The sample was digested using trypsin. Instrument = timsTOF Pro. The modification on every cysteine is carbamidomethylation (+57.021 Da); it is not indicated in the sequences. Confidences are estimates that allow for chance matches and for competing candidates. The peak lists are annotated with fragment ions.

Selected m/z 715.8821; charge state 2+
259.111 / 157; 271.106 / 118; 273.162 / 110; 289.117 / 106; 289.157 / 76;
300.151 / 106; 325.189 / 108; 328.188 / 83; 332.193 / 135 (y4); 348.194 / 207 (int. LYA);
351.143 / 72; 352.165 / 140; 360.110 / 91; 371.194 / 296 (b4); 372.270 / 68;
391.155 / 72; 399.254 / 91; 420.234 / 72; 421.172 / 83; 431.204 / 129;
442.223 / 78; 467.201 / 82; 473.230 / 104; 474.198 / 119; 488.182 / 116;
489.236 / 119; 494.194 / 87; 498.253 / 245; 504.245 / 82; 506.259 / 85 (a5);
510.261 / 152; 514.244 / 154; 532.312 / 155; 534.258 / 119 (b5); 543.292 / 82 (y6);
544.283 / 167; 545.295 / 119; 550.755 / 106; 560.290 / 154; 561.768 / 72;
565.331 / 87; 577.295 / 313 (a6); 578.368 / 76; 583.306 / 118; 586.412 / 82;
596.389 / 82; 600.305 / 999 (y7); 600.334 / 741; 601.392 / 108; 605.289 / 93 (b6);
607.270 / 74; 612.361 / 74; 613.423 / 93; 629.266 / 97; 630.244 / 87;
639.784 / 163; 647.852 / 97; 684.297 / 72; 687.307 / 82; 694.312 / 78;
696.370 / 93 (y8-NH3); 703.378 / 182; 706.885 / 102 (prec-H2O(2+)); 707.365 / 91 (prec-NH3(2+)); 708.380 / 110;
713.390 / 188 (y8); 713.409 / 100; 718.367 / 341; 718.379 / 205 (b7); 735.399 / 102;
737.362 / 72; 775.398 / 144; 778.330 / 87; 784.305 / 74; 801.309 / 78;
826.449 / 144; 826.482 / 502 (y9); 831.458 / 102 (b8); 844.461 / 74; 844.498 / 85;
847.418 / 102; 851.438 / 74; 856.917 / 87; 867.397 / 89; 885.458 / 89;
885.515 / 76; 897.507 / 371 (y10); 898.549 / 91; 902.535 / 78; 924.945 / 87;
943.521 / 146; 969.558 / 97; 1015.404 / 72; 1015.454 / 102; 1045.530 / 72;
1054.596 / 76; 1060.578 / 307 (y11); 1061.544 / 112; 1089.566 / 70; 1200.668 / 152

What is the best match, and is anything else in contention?
AGELYALLGPNGAGK
Confidence in the match: 0.99

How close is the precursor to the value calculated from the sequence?
Compared with the calculated m/z (715.8855), the error amounts to -4.8 ppm.

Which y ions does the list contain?
y4, y6, y7, y8, y9, y10 and y11.

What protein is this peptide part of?
ABC transporter ATP-binding protein (CCNA_00881, A0A0H3C816), residues 32 to 46.

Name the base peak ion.
The peak at m/z 600.305 is y7: the last 7 residues (GPNGAGK), charge 1+.